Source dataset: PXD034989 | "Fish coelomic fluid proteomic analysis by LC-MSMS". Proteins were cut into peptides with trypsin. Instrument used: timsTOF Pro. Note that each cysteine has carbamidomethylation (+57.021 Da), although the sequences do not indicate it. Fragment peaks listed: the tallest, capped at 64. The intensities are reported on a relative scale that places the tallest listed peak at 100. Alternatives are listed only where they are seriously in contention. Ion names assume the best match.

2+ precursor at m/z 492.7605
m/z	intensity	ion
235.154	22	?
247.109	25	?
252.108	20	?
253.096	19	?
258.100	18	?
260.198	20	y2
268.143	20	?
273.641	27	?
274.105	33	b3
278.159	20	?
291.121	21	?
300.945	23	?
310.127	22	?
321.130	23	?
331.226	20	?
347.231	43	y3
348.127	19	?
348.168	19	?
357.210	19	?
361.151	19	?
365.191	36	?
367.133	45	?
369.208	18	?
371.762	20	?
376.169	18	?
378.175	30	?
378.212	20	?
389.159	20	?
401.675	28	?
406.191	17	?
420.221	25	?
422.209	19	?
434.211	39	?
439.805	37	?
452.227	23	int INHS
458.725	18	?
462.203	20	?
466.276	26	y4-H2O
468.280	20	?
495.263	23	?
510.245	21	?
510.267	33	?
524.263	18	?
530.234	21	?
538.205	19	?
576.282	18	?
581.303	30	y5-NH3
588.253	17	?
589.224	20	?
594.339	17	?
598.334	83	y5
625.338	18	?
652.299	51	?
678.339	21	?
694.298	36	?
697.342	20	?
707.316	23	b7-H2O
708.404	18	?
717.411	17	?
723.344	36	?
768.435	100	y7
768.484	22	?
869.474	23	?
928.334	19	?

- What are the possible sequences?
  DTGINHSLK
Match confidence: 0.99

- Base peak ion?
  Ion y7 is the peak at m/z 768.435: the last 7 residues (GINHSLK), charge 1+.

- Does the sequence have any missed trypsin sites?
  No, none.

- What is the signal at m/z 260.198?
  m/z 260.198 represents y2, namely the last 2 residues (LK), charge 1+.

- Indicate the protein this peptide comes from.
  Alpha-2-macroglobulin-like (LOC116038988, A0A8C9XM70, Sander lucioperca), residues 1412 to 1420; the same sequence is also encoded elsewhere (other genes: 8).